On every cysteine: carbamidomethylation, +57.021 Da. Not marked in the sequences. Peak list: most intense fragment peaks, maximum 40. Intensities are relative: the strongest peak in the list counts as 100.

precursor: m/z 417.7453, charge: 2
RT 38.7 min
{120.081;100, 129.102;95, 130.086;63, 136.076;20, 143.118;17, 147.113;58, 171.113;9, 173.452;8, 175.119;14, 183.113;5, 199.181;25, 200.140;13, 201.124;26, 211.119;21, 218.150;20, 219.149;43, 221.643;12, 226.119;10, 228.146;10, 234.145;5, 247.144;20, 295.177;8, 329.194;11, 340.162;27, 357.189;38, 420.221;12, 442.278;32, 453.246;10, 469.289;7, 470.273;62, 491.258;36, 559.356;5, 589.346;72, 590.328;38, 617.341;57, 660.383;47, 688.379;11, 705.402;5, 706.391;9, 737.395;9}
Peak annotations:
- y1 +K, 147.113
- y2 +A, 218.150
- b2 +AR, 228.146
- b3 +E, 357.189
- b4 +L, 470.273
- b5 +F, 617.341
- b6 +A, 688.379
- y1-H2O, 129.102
- y1-NH3, 130.086
- y2-H2O, 200.140
- y2-NH3, 201.124
- b2-NH3, 211.119
- b3-NH3, 340.162
- b4-NH3, 453.246
- a3, 329.194
- a4, 442.278
- a5, 589.346
- a6, 660.383
- immonium F, 120.081
Best match: ARELFAK [confident, 99%]
Theoretical neutral mass: 833.4759 Da
Precursor mass error: +0.1 ppm
Backbone bonds with an ion: 5 of 6
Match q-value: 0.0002
Protein: Peptidase C26 (HMPREF0397_1539, D5REA4)
Position in protein: 229-235
Organism: Fusobacterium nucleatum
Precursor neutral mass: 833.476 Da
Residues whose order the peaks leave open: A1-R2
Probable co-eluting peptide: VFVAGSTR [z=2] - y1 175.119, b2 247.144, y4 420.221, y5 491.258, y6 590.328, y7 737.395

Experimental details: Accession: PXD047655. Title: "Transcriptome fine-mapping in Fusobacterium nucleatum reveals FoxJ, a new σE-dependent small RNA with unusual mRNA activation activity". The material is from Fusobacterium nucleatum subsp. nucleatum ATCC 23726. Experimental condition: strain: ATCC 23726; material: cells; genome: NZ_CP028109.1. Digestion protease: trypsin. Acquired on Orbitrap Fusion with HCD.